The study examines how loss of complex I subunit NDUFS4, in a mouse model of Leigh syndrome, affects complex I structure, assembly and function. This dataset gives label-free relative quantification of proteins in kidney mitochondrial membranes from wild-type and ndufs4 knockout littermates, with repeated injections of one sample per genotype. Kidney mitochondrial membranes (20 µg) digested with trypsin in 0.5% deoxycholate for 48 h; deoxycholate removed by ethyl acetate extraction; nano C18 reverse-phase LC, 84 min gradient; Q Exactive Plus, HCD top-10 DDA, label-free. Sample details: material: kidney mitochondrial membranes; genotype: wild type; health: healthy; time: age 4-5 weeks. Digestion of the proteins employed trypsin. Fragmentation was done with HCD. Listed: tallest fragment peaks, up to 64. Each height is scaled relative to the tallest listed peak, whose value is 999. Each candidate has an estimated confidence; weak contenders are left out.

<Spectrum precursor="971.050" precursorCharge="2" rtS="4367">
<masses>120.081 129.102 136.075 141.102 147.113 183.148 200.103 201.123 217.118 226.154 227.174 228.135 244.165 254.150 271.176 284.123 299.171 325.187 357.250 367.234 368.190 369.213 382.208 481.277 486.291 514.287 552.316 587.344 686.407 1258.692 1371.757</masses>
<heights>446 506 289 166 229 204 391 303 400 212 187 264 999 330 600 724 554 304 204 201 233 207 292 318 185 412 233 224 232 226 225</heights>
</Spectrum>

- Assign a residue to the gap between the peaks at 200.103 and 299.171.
  That is a gap of 99.068, so it matches valine (V) (residue mass 99.068).

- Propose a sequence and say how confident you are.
  AAGVASLLTTAEAVVTEIPK
Estimated confidence: very strong, 99%
Other contenders: nothing close

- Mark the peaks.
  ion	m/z
y2	244.165
a4	271.176
b4	299.171
y1-18	129.102
b3	200.103
int AGV	228.135
b7-18	552.316
y6	686.407
y1	147.113
y12	1258.692
y5	587.344
y2-18	226.154
y3	357.250
y4	486.291

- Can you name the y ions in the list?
  y1, y2, y3, y4, y5, y6 and y12.

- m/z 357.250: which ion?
  It is y3 at m/z 357.250: the last 3 residues (IPK), charge 1+.